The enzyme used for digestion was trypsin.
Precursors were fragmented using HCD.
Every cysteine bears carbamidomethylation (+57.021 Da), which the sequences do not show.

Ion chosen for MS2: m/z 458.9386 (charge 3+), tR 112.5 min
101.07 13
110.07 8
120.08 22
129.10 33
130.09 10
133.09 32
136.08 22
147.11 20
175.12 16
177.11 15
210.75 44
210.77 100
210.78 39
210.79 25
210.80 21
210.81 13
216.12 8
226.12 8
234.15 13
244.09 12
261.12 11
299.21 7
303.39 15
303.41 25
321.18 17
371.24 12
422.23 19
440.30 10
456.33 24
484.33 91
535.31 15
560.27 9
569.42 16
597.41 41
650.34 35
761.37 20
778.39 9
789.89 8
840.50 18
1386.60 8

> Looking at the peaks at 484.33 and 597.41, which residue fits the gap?
The gap equals 113.08 and corresponds to leucine or isoleucine (L/I), which has a residue mass of 113.08.

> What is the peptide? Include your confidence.
RLTLLQDLTSSK [secure, 99%]

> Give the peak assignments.
147.11 (y1); 234.15 (y2); 321.18 (y3); 422.23 (y4); 535.31 (y5); 650.34 (y6); 778.39 (y7); 371.24 (b3); 484.33 (b4); 597.41 (b5); 299.21 (b5++); 840.50 (b7); 129.10 (y1-H2O); 130.09 (y1-NH3); 761.37 (y7-NH3); 456.33 (a4); 569.42 (a5); 101.07 (Imm-Q)

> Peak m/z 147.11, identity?
You are looking at y1 at m/z 147.11, which corresponds to the last residue (K), charge 1+.

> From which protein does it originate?
Nondiscriminating glutamyl-tRNA synthetase EARS2, mitochondrial (CG4573-RA, B5RJ44), residues 413 to 424 (shared; other genes: 1).

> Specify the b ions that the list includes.
b3, b4, b5 and b7.